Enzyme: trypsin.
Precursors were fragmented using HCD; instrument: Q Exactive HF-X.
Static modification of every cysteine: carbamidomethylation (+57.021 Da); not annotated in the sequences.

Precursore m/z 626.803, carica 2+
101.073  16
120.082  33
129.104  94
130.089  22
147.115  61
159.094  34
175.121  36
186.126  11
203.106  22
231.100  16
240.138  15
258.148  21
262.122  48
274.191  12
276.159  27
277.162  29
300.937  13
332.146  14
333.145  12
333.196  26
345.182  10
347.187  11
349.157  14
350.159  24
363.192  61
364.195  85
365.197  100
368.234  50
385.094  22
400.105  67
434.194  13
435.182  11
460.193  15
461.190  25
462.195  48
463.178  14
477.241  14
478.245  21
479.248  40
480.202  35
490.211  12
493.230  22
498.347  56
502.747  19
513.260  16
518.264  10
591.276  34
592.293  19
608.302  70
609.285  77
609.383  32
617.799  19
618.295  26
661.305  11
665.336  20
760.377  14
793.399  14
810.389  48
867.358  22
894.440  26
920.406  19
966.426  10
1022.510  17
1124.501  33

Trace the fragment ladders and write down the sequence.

Taking the precursor at m/z 626.803 with its charge of 2+, we get a neutral mass of 1251.591 Da.

y series from the C-terminal end, starting value H2O + H+ (19.018):
y1 147.115: +128.097 = K
y2 333.196: +186.081 = W
y3 493.230: +160.034 = C(+57.02)
y4 592.293: +99.063 = V
y6 867.358: +275.065 = maybe C(+57.02) + D; order not shown
y7 966.426: +99.068 = V
y9 1124.501: +158.075 = maybe A + S, or G + T; order not shown
MH+ minus the last y ion: 128.10 = K

The b series is read from the N-terminus and starts from a proton (1.007):
b2 186.126: +185.119 = maybe G + K; order not shown
b 661.305: +475.179 = an unread stretch
b 760.377: +99.072 = V
b 920.406: +160.029 = C(+57.02)
Subtract the last b ion from the whole peptide (MH+, less water): 314.18 = maybe K + W; order not shown

b 186.126 plus y 1124.501 differs from the neutral mass plus two protons by 57.02 = G
b 186.126 plus y 966.426 differs from the neutral mass plus two protons by 101.05 = T

These steps get as far as KGTV<gap 275.065>VCWK, leaving the gaps open.

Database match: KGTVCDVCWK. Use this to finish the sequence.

Gap 275.065 -> C[Carbamidomethyl]D (275.058)
Calculated mass 1251.574 Da; observed 1251.591 Da.

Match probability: 99%
Fragment matches:
147.12,y1
333.20,y2
493.23,y3
592.29,y4
867.36,y6
966.43,y7
1124.50,y9
186.13,b2
661.31,b6
760.38,b7
920.41,b8
129.10,y1-H2O
130.09,y1-NH3
368.23,b4-H2O
617.80,parent-H2O²⁺
618.30,parent-NH3²⁺
159.09,immonium W